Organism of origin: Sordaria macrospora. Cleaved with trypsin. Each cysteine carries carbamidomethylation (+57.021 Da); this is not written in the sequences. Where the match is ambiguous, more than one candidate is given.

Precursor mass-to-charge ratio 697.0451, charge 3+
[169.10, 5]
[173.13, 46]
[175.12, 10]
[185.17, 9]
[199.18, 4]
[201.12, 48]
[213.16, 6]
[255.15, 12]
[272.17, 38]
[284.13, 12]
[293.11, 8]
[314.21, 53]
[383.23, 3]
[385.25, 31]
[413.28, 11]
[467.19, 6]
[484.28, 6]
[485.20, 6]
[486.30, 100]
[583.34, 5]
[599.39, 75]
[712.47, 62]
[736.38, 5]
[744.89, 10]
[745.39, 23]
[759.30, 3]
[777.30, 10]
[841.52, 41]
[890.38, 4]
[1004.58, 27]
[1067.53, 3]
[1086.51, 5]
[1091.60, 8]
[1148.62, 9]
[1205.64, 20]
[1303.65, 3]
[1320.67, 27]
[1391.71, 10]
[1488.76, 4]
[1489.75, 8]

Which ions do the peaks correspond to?
y1+ +R 175.12 | y2+ +P 272.17 | y3+ +L 385.25 | y4+ +T 486.30 | y5+ +I 599.39 | y6+ +L 712.47 | y7+ +E 841.52 | y8+ +Y 1004.58 | y9+ +S 1091.60 | y10+ +G 1148.62 | y11+ +G 1205.64 | y12+ +D 1320.67 | y13+ +A 1391.71 | y14+ +P 1488.76 | y14++ 744.89 | b2+ +SI 201.12 | b3+ +L 314.21 | b4+ +V 413.28 | y2-NH3+ 255.15 | y12-NH3+ 1303.65 | y14-NH3++ 736.38 | b6-H2O+ 583.34 | b12-H2O+ 1067.53 | a2+ 173.13 | internal-PA 169.10 | internal-LV-CO 185.17 | internal-LV 213.16 | internal-PAD 284.13 | internal-YE 293.11 | internal-PADGGS 485.20

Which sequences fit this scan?
SILVTSPADGGSYELITLPR, very high

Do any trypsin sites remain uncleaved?
Count: 0.

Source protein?
Coatomer subunit alpha (SMACR_03535, A0A8S8ZZB5), residues 390 to 409.

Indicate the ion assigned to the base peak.
That's y4+ at m/z 486.30, in other words the last 4 residues (TLPR), charge 1+.

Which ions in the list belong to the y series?
y1, y2, y3, y4, y5, y6, y7, y8, y9, y10, y11, y12, y13 and y14.